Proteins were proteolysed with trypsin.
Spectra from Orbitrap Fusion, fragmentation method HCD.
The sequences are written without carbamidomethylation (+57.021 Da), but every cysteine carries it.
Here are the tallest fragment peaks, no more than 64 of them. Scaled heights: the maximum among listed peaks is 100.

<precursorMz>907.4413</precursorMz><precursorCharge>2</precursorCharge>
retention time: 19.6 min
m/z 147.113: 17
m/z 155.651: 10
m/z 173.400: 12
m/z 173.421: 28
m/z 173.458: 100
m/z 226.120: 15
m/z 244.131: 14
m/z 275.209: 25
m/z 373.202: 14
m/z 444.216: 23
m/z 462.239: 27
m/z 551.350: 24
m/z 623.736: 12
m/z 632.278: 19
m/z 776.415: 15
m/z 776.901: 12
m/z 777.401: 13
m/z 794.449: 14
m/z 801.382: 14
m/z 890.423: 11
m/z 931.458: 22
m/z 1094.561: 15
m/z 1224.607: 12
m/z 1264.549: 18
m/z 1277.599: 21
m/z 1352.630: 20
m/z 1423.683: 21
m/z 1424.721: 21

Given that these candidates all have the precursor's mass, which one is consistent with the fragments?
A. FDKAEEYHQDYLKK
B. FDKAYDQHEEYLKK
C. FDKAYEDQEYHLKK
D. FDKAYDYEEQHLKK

Chosen: A (FDKAEEYHQDYLKK). For the b and y ions, the match counts are 9 for A, 7 for B, 5 for C and 5 for D.

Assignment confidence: 99%
Explained peaks: y1 147.113, int DK 244.131, y2 275.209, b4-H2O 444.216, b4 462.239, y4 551.350, b10^2 632.278, y6-H2O 776.415, y6-NH3 777.401, y6 794.449, y8 1094.561, y10 1352.630, y11 1423.683